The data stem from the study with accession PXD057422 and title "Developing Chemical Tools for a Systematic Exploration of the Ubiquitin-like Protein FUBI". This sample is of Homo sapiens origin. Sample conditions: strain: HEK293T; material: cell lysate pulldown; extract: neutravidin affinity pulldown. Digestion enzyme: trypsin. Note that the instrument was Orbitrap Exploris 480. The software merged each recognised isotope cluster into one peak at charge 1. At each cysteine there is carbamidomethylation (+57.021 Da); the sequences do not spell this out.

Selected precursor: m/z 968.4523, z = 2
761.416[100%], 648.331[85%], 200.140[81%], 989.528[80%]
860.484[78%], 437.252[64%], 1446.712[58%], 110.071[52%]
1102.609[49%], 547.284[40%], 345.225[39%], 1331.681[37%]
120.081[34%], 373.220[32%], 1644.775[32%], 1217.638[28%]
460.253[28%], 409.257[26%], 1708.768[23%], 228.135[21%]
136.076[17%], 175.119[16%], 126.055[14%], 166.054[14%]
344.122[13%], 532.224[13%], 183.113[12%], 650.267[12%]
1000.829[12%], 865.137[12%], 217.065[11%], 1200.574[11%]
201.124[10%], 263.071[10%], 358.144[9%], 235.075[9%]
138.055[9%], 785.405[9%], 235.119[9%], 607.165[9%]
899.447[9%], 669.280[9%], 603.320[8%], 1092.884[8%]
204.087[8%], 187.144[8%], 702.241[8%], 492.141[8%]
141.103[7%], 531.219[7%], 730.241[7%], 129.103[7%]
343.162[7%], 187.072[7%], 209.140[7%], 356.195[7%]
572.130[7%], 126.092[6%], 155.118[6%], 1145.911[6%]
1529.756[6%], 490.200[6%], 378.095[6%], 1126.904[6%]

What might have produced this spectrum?
NIN[Deamidated]M[Oxidation]DNDLEVLTSSPTR
Posterior probability: 98%
Lower-ranked matches: none close

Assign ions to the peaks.
y1+ (175.119); y3+ (373.220); y4+ (460.253); y5+ (547.284); y6+ (648.331); y7+ (761.416); y8+ (860.484); y9+ (989.528); y10+ (1102.609); y11+ (1217.638); y12+ (1331.681); y13+ (1446.712); y15+ (1708.768); b2+ (228.135); b3+ (343.162); b4+ (490.200); y3-NH3+ (356.195); y14-CH4SO+ (1529.756); y15-CH4SO+ (1644.775); b6-NH3+ (702.241); a2+ (200.140); internal-N[Deamidated]M[Oxidation]-CO (235.075); internal-N[Deamidated]M[Oxidation] (263.071); internal-N[Deamidated]M[Oxidation]D (378.095); internal-N[Deamidated]M[Oxidation]DN (492.141)

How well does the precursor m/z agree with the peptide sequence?
Taking 968.4518 as the calculated m/z, the error equals +0.5 ppm.

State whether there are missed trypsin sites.
None.

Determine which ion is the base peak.
Peak m/z 761.416 -> y7+: the last 7 residues (LTSSPTR), charge 1+.